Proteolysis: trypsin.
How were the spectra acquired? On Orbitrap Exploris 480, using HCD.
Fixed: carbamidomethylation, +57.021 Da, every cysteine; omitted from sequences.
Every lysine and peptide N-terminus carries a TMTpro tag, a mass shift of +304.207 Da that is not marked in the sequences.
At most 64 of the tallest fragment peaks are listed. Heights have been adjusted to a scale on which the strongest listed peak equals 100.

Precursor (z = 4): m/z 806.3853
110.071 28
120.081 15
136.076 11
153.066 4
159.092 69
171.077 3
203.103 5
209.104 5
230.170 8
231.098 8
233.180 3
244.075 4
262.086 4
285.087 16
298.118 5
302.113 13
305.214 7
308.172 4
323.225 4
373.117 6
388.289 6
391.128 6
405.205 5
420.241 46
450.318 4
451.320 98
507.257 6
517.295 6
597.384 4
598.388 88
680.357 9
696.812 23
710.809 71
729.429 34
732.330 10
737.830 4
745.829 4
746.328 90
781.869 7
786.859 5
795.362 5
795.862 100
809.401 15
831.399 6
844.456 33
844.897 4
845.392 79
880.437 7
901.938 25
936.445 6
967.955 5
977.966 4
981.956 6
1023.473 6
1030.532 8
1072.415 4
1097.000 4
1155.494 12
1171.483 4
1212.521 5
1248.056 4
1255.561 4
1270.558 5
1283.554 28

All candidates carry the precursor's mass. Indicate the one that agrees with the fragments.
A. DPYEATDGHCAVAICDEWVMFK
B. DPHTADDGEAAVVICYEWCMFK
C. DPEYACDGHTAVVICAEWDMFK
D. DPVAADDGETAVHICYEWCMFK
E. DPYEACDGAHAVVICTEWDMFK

Option E. The counts of b and y ions that match are 8 for A, 5 for B, 12 for C, 5 for D and 20 for E.

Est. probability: 99%
Peak assignments: b12++ at 795.862, y1 at 451.320, b11++ at 746.328, y2 at 598.388, b13++ at 845.392, b10++ at 710.809, imm W at 159.092, b1 at 420.241, y3 at 729.429, y4 at 844.456, b9 at 1283.554, imm H at 110.071, b14++ at 901.938, imm F at 120.081, b4 at 809.401, internal WD at 302.113, b7 at 1155.494, imm Y at 136.076, b3 at 680.357, y5 at 1030.532, internal TE at 231.098, b5 at 880.437, whole tag at 305.214, b2 at 517.295, y5-NH3++ at 507.257, b15++ at 981.956, internal CTE-H2O at 373.117, internal CTE at 391.128, b16-H2O++ at 1023.473, internal AH at 209.104, b8 at 1212.521, b12-H2O++ at 786.859, internal TE-CO at 203.103, internal CT at 262.086, internal HAV at 308.172, a9 at 1255.561, internal CT-H2O at 244.075, b17++ at 1097.000